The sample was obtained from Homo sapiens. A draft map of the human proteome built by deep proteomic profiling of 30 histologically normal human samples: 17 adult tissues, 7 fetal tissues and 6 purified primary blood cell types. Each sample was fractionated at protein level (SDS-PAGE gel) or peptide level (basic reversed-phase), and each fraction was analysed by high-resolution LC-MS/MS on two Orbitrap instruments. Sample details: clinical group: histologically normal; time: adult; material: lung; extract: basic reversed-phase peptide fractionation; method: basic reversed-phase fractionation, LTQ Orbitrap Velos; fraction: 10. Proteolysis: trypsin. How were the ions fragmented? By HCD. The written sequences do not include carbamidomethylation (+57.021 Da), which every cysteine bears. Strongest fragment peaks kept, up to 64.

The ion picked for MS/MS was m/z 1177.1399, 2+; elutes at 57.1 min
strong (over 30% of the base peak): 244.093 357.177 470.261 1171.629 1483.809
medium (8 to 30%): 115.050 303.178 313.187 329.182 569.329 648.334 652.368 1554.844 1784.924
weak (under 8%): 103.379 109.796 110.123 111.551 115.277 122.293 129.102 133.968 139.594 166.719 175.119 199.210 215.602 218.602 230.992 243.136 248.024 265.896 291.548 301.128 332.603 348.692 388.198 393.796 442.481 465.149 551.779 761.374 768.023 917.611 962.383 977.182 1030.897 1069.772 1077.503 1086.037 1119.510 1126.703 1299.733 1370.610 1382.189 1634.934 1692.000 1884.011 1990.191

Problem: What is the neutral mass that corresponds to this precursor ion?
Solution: The calculation (m/z − 1.00728) × 2 returns 2352.265 Da.

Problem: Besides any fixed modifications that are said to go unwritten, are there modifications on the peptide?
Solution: Yes. Modification(s): carbamylation on the N-terminus.

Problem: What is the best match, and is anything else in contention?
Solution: [Carbamyl]-AELLVTEAPSKPITVTVEEQR
Conf.: very high, 99%

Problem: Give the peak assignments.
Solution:
175.119 → y1
303.178 → y2
761.374 → y6
1171.629 → y10
1299.733 → y11
1483.809 → y13
1554.844 → y14
1784.924 → y16
1884.011 → y17
115.050 → b1
244.093 → b2
357.177 → b3
470.261 → b4
569.329 → b5
652.368 → b6-H2O
329.182 → a3
243.136 → internal EL
313.187 → internal PSK

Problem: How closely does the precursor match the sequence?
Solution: The m/z should be 1177.1341 in theory, so the error is +4.9 ppm.

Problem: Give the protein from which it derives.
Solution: Basement membrane-specific heparan sulfate proteoglycan core protein (HSPG2, P98160), residues 1759 to 1779.